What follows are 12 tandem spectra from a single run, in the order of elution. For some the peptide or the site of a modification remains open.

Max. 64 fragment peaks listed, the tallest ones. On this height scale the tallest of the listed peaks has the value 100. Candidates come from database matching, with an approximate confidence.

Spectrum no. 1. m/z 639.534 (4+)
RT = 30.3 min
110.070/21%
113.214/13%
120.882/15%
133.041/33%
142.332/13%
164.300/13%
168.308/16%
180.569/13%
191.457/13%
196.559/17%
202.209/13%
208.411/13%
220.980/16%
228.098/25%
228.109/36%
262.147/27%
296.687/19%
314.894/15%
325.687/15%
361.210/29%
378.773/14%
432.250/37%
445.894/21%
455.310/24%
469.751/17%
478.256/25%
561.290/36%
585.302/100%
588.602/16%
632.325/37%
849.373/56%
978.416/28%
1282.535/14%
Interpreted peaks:
110.070 imm H
133.041 imm C(cam)
262.147 y(2)
296.687 b(3)^2
361.210 b(4)^2
432.250 y(4)
455.310 b(2)
478.256 b(6)^2
561.290 y(5)
585.302 b(8)^2
632.325 y(6)
849.373 y(8)
978.416 y(9)
Possible sequences:
  PK(+229.16)HEFSVDM(+15.99)TC(+57.02)EGC(+57.02)AEAVSR (0.99)
Explained intensity: 59% | Bond coverage: 11 of 19 | Residues whose order the peaks leave open: P1-K2, F5-S6, V7-D8, M9-C11, G13-C14, A17-V18, S19-R20

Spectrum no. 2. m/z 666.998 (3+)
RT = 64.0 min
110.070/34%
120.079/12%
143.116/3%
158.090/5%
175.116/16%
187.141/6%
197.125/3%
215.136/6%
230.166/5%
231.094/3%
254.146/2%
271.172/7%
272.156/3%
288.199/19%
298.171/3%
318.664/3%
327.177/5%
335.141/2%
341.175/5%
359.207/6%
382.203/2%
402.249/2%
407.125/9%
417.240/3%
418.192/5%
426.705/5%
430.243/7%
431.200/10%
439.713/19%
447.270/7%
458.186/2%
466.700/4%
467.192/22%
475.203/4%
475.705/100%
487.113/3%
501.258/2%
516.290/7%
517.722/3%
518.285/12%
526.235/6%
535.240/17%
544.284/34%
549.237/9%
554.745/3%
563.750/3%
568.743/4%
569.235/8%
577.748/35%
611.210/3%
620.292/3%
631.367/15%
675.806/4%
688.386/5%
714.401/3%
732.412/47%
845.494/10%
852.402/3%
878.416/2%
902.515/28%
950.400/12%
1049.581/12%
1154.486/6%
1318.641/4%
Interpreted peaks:
110.070 imm H
120.079 imm F
158.090 y(1)-NH3
175.116 y(1)
187.141 internal-IT-CO
197.125 internal-IT-H2O
215.136 internal-IT
230.166 cleaved tag
231.094 internal-TE
254.146 internal-GIT-H2O
271.172 y(2)-NH3
272.156 internal-GIT
288.199 y(2)
341.175 b(4)^2
359.207 b(1)
402.249 a(2)
407.125 internal-HD(-18.01)GD
417.240 y(3)
418.192 b(6)^2
430.243 b(2)
466.700 b(7)-H2O^2
467.192 b(7)-NH3^2
475.705 b(7)^2
501.258 y(4)-NH3
516.290 a(3)
518.285 y(4)
544.284 b(3)
549.237 b(8)^2
568.743 b(9)-H2O^2
569.235 b(9)-NH3^2
577.748 b(9)^2
631.367 y(5)
675.806 b(11)-H2O^2
714.401 y(6)-H2O
732.412 y(6)
845.494 y(7)
902.515 y(8)
950.400 b(7)
1049.581 y(9)
1154.486 b(9)
1318.641 y(12)
Possible sequences:
  (+229.16)-EANHD(-18.01)GDFGITLTELR (0.80)
  (+229.16)-EANHDGD(-18.01)FGITLTELR (0.05)

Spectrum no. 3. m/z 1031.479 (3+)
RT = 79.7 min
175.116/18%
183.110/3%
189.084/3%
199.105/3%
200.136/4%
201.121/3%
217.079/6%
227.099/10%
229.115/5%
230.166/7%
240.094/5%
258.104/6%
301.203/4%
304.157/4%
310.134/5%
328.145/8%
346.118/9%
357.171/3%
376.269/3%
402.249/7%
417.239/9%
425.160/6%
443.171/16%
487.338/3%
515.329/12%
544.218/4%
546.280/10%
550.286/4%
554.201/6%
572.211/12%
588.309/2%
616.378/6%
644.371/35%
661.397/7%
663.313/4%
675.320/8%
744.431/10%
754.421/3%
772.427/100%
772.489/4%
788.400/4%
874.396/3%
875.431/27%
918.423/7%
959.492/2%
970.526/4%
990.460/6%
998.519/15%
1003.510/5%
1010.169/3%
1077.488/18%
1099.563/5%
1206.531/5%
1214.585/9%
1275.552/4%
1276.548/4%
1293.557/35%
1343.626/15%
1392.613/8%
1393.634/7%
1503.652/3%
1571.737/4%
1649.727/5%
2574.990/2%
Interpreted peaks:
175.116 y(1)
183.110 internal-SI-H2O
189.084 internal-TD-CO
199.105 internal-PE-CO
201.121 internal-SI
217.079 internal-TD
227.099 internal-PE
229.115 internal-EV
230.166 cleaved tag
240.094 internal-EQ-H2O
258.104 internal-EQ
301.203 b(1)
304.157 y(2)
310.134 internal-PET-H2O
328.145 internal-PET
346.118 internal-ETD
357.171 internal-VEQ
402.249 b(2)
417.239 y(3)
443.171 internal-PETD
487.338 a(3)
515.329 b(3)
546.280 y(4)
572.211 internal-PETDE
616.378 a(4)
644.371 b(4)
675.320 y(5)
744.431 a(5)
754.421 b(5)-H2O
772.427 b(5)
788.400 y(6)
875.431 y(7)
970.526 a(7)
990.460 y(8)
998.519 b(7)
1077.488 y(9)
1099.563 b(8)
1206.531 y(10)
1214.585 b(9)
1275.552 y(11)-H2O
1276.548 y(11)-NH3
1293.557 y(11)
1343.626 b(10)
1392.613 y(12)
1503.652 y(13)-NH3
1571.737 b(12)
1649.727 y(14)
Possible sequences:
  (+229.16)-ATLEQPETDEVEQVSESN(+0.98)SIEELER via the M+1 peak (0.90)
Explained intensity: 87% | Bond coverage: 23 of 24 | Residues whose order the peaks leave open: P6-E7

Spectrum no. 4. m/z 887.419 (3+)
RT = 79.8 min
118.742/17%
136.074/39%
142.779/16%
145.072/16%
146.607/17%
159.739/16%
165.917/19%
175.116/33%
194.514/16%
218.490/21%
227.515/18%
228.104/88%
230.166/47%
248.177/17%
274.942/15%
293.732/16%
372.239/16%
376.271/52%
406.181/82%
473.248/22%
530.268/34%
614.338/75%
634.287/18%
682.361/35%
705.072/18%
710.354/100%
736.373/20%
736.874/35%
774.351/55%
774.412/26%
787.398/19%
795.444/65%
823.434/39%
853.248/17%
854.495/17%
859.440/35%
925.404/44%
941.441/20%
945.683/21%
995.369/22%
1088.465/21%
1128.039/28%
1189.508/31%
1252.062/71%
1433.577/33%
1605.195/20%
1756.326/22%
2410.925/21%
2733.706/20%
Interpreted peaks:
136.074 imm Y
175.116 y(1)
230.166 cleaved tag
406.181 y(3)
614.338 b(9)^2
634.287 y(5)
736.373 b(11)^2
736.874 b(11)^2 iso1
925.404 y(8)
1088.465 y(9)
1128.039 b(18)^2
1189.508 y(10)
1433.577 y(12)
Possible sequences:
  (+229.16)-LQSLERGVN(+0.98)EDTYSGFLDC(+57.02)AR (0.85)
  (+229.16)-LQ(+0.98)SLERGVNEDTYSGFLDC(+57.02)AR (0.05)
Explained intensity: 32% | Bond coverage: 7 of 20 | Residues whose order the peaks leave open: L1-N9, E10-D11, S14-F16, L17-D18, C19-A20

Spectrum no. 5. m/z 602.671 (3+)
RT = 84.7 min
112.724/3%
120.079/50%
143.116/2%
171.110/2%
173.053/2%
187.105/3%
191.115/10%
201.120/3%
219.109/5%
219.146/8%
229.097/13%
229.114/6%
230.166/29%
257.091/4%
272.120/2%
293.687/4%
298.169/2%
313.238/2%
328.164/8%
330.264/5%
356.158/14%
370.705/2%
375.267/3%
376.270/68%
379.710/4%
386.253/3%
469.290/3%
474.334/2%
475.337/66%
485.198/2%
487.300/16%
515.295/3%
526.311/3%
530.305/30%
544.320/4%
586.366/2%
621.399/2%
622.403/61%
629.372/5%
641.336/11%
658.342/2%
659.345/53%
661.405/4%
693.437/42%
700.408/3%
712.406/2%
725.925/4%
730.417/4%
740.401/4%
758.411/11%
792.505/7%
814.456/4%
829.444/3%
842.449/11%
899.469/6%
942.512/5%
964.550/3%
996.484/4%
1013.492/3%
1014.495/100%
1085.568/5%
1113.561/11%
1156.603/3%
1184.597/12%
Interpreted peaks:
120.079 imm F
143.116 internal-LG-CO
171.110 internal-LG
173.053 internal-GD
201.120 internal-DL-CO
229.114 internal-DL
230.166 cleaved tag
376.270 y(1)
475.337 y(2)
622.403 y(3)
792.505 y(5)
899.469 b(7)
996.484 b(8)-H2O
1014.495 b(8)
1156.603 a(10)
1184.597 b(10)
Possible sequences:
  (+229.16)-MVLAT(-18.01)GDDLGFVK(+229.16) (0.20)
  (+229.16)-MVLATGD(-18.01)DLGFVK(+229.16) (0.10)

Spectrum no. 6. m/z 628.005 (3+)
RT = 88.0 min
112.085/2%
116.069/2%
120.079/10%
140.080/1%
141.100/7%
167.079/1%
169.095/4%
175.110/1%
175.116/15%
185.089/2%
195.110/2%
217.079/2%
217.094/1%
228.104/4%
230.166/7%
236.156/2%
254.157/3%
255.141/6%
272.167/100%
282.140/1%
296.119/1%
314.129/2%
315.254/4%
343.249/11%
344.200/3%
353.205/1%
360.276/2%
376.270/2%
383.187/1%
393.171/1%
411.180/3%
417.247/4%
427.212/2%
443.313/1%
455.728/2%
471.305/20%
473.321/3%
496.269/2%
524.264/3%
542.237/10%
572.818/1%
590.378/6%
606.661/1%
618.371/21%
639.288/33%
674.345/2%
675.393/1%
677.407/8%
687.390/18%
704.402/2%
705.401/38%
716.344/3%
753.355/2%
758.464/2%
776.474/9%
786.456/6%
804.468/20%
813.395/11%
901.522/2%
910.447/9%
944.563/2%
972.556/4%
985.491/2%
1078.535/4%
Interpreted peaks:
112.085 imm R-NH3
120.079 imm F
141.100 internal-PA-CO
167.079 internal-PS-H2O
169.095 internal-PA
175.116 y(1)
185.089 internal-PS
195.110 internal-PP
217.079 internal-SQ(+0.98)
230.166 cleaved tag
254.157 y(2)-H2O
255.141 y(2)-NH3
272.167 y(2)
282.140 internal-PPS
296.119 internal-PSQ(+0.98)-H2O
314.129 internal-PSQ(+0.98)
315.254 a(1)
343.249 b(1)
411.180 internal-PPSQ(+0.98)
427.212 internal-PSQ(+0.98)L
443.313 a(2)
455.728 y(8)^2
471.305 b(2)
524.264 internal-PPSQ(+0.98)L
542.237 internal-PSQ(+0.98)LD
590.378 a(3)
618.371 b(3)
639.288 internal-PPSQ(+0.98)LD
677.407 a(4)
687.390 b(4)-H2O
705.401 b(4)
716.344 y(6)
776.474 a(5)
786.456 b(5)-H2O
804.468 b(5)
813.395 y(7)
901.522 b(6)
910.447 y(8)
944.563 a(7)
972.556 b(7)
1078.535 y(10)
Possible sequences:
  (+229.16)-IQFSVPAPPSQ(+0.98)LDPR (0.95)
Explained intensity: 91% | Bond coverage: 11 of 14 | Residues whose order the peaks leave open: S10-D13

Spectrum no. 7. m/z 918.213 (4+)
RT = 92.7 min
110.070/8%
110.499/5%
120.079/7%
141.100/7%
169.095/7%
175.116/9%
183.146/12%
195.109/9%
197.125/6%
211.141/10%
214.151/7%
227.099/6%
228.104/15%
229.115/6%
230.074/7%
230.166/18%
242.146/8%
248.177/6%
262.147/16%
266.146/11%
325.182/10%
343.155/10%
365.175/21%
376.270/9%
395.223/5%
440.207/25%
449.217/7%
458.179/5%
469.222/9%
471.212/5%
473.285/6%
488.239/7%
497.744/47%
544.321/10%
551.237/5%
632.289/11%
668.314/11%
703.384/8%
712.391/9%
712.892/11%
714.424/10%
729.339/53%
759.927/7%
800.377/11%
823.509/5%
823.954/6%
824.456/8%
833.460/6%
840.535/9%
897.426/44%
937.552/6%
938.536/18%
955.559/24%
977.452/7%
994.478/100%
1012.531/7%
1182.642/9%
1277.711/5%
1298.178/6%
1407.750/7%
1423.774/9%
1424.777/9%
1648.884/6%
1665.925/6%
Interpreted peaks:
141.100 internal-PA-CO
169.095 internal-PA
175.116 y(1)
183.146 internal-PL-CO
195.109 internal-PP
211.141 internal-PL
214.151 a(2)
227.099 internal-PE
229.115 internal-DL
230.074 internal-ND
230.166 cleaved tag
242.146 b(2)
262.147 y(2)
266.146 internal-PPA
325.182 internal-PLN
343.155 internal-LND
365.175 y(7)^2
395.223 b(4)-NH3
440.207 internal-PLND
449.217 y(9)^2
458.179 internal-NDLD
469.222 internal-PLEE
471.212 y(4)-NH3
473.285 internal-K(+229.16)D
488.239 y(4)
497.744 y(10)^2
544.321 internal-AK(+229.16)D
632.289 y(6)
668.314 internal-PLNDLD
703.384 b(11)-H2O^2
712.391 b(11)^2
712.892 b(11)^2 iso1
729.339 y(7)
759.927 b(12)-H2O^2
800.377 y(8)
823.509 b(6)-NH3
823.954 b(13)-H2O^2
824.456 b(13)-H2O^2 iso1
840.535 b(6)
897.426 y(9)
937.552 b(7)-H2O
938.536 b(7)-NH3
955.559 b(7)
977.452 y(10)-NH3
994.478 y(10)
1277.711 b(10)-NH3
1423.774 b(11)
1424.777 b(11) iso1
Possible sequences:
  QLGLAK(+229.16)DPLEEIQPLNDLDESQPPAPGSPESR (0.90)
Explained intensity: 85% | Bond coverage: 12 of 31 | Residues whose order the peaks leave open: Q1-L2, G3-K6, P8-E11, I12-Q22, G27-S28, P29-E30

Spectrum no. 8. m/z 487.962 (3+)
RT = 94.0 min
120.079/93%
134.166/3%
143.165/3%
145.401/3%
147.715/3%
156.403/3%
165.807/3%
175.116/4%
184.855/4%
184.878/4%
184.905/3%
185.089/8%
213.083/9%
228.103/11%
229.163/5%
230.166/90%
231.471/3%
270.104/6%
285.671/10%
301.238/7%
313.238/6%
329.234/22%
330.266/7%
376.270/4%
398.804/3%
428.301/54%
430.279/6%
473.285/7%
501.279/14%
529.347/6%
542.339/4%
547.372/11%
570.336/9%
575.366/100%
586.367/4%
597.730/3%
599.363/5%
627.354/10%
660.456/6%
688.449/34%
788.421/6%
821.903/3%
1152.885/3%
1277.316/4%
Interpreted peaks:
120.079 imm F
230.166 cleaved tag
285.671 y(3)^2
301.238 a(1)
329.234 b(1)
376.270 y(1)
428.301 b(2)
473.285 y(2)
547.372 a(3)
570.336 y(3)
575.366 b(3)
627.354 y(4)
660.456 a(4)
688.449 b(4)
Possible sequences:
  (+229.16)-VVFIFGPD(-18.01)K(+229.16) (0.90)
Explained intensity: 75% | Bond coverage: 8 of 8 | Residues whose order the peaks leave open: none

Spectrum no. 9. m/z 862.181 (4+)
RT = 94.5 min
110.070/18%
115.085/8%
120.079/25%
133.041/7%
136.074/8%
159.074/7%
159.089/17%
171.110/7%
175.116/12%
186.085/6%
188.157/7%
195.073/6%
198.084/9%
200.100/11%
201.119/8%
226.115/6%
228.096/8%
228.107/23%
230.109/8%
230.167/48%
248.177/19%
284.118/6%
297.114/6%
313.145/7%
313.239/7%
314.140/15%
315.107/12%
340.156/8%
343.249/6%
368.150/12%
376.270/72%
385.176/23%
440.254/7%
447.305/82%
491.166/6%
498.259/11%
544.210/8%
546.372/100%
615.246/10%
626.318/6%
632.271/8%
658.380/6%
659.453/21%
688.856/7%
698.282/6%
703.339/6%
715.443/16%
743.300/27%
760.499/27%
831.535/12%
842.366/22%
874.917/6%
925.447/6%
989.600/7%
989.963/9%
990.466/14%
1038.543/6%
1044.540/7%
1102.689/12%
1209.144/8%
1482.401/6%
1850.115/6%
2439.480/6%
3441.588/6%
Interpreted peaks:
133.041 imm C(cam)
159.074 internal-SA
171.110 internal-LG
186.085 b(2)
200.100 internal-QA
201.119 internal-SL
230.109 internal-TQ
230.167 cleaved tag
284.118 internal-GEP
297.114 b(3)-NH3
314.140 b(3)
315.107 internal-PGC(+57.02)
368.150 b(4)-NH3
376.270 y(1)
385.176 b(4)
447.305 y(2)
491.166 internal-QMAC(+57.02)
498.259 b(5)
544.210 internal-PGC(+57.02)TQ
546.372 y(3)
615.246 internal-PGC(+57.02)TQA
626.318 b(6)
659.453 y(4)
760.499 y(5)
831.535 y(6)
989.600 y(8)
1102.689 y(9)
Possible sequences:
  ANQAIQMAC(+57.02)QSLGEPGC(+57.02)TQAQVLSAATIVAK(+229.16) (0.90)
Explained intensity: 59% | Bond coverage: 13 of 30 | Residues whose order the peaks leave open: A1-N2, M7-V22, S24-A25

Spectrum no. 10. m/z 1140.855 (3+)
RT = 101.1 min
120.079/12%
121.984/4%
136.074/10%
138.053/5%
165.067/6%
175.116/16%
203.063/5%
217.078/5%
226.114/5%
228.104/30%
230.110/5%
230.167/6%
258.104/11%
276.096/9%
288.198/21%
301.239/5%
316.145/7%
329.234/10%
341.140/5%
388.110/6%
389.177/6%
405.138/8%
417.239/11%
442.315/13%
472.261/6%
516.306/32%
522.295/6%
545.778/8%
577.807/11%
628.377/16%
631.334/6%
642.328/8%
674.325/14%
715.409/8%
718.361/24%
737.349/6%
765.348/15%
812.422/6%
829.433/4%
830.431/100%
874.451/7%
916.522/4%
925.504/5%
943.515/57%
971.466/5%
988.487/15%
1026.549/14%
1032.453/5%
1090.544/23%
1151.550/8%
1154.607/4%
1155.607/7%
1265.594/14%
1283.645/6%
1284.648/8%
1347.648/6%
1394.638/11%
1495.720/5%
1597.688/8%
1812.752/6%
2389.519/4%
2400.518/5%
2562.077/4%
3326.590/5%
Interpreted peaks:
120.079 imm F
136.074 imm Y
175.116 y(1)
203.063 internal-SD
217.078 internal-ES
230.110 internal-QE-CO
230.167 cleaved tag
258.104 internal-QE
276.096 internal-M(+15.99)Q
288.198 y(2)
301.239 a(1)
316.145 internal-SDI
329.234 b(1)
389.177 internal-IM(+15.99)Q
405.138 internal-M(+15.99)QE
417.239 y(3)
442.315 b(2)
516.306 y(4)
628.377 b(4)
631.334 y(5)
715.409 b(5)
718.361 y(6)
812.422 b(6)-H2O
830.431 b(6)
874.451 y(8)
925.504 b(7)-H2O
943.515 b(7)
971.466 y(9)-NH3
988.487 y(9)
1026.549 b(8)-CH4SO
1090.544 b(8)
1151.550 y(10)
1154.607 b(9)-CH4SO
1155.607 b(9)-CH4SO iso1
1265.594 y(11)
1283.645 b(10)-CH4SO
1284.648 b(10)-CH4SO iso1
1347.648 b(10)
1394.638 y(12)
1812.752 y(16)
Possible sequences:
  (+229.16)-VIGESDIM(+15.99)QEFLSESDENYNGVSDVELR via the M+1 peak (0.99)
Explained intensity: 75% | Bond coverage: 20 of 27 | Residues whose order the peaks leave open: G3-E4, Q9-E10, F11-L12, S13-D16, G21-V22

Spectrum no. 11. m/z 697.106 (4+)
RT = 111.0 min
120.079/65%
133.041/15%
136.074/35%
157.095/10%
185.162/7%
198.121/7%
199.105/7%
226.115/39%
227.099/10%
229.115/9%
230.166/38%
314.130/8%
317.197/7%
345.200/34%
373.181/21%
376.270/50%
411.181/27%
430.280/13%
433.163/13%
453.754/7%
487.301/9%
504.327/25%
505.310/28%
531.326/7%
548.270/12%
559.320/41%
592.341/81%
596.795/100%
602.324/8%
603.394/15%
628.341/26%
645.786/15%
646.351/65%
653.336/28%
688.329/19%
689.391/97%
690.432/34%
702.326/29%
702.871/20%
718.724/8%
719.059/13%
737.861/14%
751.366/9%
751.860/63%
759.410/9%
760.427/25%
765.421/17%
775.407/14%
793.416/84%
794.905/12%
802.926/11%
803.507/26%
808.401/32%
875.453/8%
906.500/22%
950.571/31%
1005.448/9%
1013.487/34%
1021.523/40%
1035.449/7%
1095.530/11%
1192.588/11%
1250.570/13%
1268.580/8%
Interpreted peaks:
120.079 imm F
133.041 imm C(cam)
199.105 internal-PT
229.115 internal-LD
230.166 cleaved tag
314.130 internal-PSE
317.197 b(1)
345.200 y(4)^2
376.270 y(1)
430.280 b(2)
433.163 internal-PPTD(+21.98)
487.301 y(2)-H2O
505.310 y(2)
531.326 a(3)
548.270 y(8)^2
559.320 b(3)
592.341 y(3)
596.795 y(9)^2
628.341 b(4)-H2O
646.351 b(4)
653.336 y(10)^2
689.391 y(4)
702.871 y(11)^2
759.410 y(12)^2
760.427 y(5)
765.421 a(5)
775.407 b(5)-H2O
793.416 b(5)
802.926 y(13)^2
906.500 b(6)
1021.523 b(7)
1095.530 y(8)
1192.588 y(9)
1250.570 b(9)-H2O
1268.580 b(9)
Possible sequences:
  (+229.16)-SLESFLDC(+57.02)SLVLPPTDAPSEK(+229.16), carrying a sodium ion in place of a proton (+21.982 Da) at an undetermined site (0.90)

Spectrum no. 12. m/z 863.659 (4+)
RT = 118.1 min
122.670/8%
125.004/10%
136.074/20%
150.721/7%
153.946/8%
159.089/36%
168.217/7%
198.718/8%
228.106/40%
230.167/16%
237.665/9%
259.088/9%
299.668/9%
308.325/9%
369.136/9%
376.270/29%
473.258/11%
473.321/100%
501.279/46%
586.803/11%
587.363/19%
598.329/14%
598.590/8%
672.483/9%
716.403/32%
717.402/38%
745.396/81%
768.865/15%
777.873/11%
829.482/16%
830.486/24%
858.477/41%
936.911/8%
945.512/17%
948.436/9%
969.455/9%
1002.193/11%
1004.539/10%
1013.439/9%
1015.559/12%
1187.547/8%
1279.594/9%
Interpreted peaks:
136.074 imm Y
159.089 imm W
230.167 cleaved tag
259.088 internal-EE
376.270 y(1)
473.321 y(2)
501.279 b(3)
587.363 y(3)
598.329 b(4)
716.403 y(4)
717.402 a(5)
745.396 b(5)
829.482 y(5)
830.486 a(6)
858.477 b(6)
945.512 b(7)
1015.559 y(6)
Possible sequences:
  (+229.16)-AAEPFLSGTSSNYVEEMYC(+57.02)AWLENPK(+229.16) (0.90)
Explained intensity: 68% | Bond coverage: 11 of 25 | Residues whose order the peaks leave open: A1-E3, G8-A20

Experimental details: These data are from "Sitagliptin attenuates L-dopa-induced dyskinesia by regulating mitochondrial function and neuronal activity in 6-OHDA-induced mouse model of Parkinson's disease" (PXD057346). Material from Mus musculus was analysed. Recorded for this sample: run type: fraction series; material: striatum; mixed conditions: vehicle + L-dopa and sitagliptin + L-dopa; fraction: fraction 05. The digesting enzyme was trypsin. Run on Orbitrap Exploris 240, fragmented with HCD.